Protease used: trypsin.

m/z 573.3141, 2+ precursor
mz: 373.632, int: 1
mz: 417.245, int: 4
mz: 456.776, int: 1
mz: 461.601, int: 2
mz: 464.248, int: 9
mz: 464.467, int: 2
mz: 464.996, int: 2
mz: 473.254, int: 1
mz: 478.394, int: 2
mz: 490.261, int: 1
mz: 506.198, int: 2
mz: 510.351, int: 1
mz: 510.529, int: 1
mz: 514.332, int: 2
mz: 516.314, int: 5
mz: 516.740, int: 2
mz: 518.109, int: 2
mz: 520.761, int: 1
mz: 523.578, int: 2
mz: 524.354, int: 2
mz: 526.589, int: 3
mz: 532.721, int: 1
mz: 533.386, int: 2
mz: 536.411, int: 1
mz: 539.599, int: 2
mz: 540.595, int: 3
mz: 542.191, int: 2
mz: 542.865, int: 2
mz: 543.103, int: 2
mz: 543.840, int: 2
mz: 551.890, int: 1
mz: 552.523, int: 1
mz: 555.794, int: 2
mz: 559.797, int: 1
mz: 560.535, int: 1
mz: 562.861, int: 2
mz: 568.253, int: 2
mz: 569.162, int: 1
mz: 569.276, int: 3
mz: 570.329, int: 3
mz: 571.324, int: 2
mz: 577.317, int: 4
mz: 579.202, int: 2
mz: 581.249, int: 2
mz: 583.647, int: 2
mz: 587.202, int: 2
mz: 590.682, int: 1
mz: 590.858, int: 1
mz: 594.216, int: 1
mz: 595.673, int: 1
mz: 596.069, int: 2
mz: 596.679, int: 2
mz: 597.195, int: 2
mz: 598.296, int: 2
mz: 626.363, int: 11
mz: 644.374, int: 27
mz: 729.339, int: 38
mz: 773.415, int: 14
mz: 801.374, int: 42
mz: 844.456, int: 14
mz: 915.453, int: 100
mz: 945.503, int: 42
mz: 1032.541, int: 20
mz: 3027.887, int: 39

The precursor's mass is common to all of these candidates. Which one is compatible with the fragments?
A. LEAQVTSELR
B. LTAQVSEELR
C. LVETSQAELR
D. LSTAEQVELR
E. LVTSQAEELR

D

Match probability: 99%
Fragment assignments:
y3 417.25
y8-H2O++ 464.25
y8++ 473.25
y4 516.31
y5-H2O 626.36
y5 644.37
y6 773.42
y7 844.46
y8 945.50
y9 1032.54